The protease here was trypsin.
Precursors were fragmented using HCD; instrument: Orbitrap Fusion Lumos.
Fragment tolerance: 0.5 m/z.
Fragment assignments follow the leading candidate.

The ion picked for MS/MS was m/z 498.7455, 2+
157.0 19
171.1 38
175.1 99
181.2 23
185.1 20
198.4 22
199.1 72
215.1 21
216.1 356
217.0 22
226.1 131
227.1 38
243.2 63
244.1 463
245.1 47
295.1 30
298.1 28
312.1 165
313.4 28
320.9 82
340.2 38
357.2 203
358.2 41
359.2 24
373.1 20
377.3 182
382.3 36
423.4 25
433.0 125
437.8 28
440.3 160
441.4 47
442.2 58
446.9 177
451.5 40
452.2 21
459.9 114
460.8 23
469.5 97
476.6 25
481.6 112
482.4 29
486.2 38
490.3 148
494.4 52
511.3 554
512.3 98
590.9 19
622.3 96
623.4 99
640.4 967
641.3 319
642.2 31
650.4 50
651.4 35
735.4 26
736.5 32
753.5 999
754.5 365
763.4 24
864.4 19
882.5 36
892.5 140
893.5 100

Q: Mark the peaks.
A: 175.1 is y1; 312.1 is y2; 440.3 is y3; 511.3 is y4; 640.4 is y5; 320.9 is y5²⁺; 753.5 is y6; 377.3 is y6²⁺; 882.5 is y7; 244.1 is b2; 357.2 is b3; 486.2 is b4; 295.1 is y2-NH3; 622.3 is y5-H2O; 623.4 is y5-NH3; 735.4 is y6-H2O; 864.4 is y7-H2O; 433.0 is y7-H2O²⁺; 226.1 is b2-H2O; 340.2 is b3-NH3; 216.1 is a2; 358.2 is b3 13C; 441.4 is y3 13C; 512.3 is y4 13C; 641.3 is y5 13C; 754.5 is y6 13C

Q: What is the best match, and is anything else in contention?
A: NELEAQHR
ID confidence: 0.99
Lower-ranked matches: none close